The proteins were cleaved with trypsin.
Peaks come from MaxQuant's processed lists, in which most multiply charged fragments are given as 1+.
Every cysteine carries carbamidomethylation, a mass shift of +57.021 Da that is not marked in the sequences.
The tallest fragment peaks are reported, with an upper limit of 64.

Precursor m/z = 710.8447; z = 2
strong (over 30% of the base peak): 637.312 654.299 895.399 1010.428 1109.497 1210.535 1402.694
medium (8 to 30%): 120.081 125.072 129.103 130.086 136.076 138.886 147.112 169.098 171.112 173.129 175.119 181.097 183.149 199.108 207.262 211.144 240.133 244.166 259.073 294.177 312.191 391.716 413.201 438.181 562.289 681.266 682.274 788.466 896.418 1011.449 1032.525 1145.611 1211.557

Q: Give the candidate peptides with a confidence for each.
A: LPTVDTIENCMK
Chance of being right: 0.99

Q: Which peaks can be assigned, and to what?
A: 129.10 = y1-H2O, 130.09 = y1-NH3, 147.11 = y1, 171.11 = internal-PT-CO, 181.10 = internal-PT-H2O, 183.15 = a2, 199.11 = internal-PT, 211.14 = b2, 294.18 = b3-H2O, 312.19 = b3, 413.20 = internal-PTVD, 438.18 = y3, 654.30 = y11(2+), 681.27 = y5, 895.40 = y7, 1010.43 = y8, 1109.50 = y9, 1210.54 = y10

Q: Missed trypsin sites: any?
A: The peptide contains none.

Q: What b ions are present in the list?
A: b2 and b3.

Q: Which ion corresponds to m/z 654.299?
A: m/z 654.299 is identified as y11(2+), representing the last 11 residues (PTVDTIENCMK), charge 2+.

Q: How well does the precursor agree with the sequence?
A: By calculation the m/z is 710.8442, which means an error of +0.7 ppm.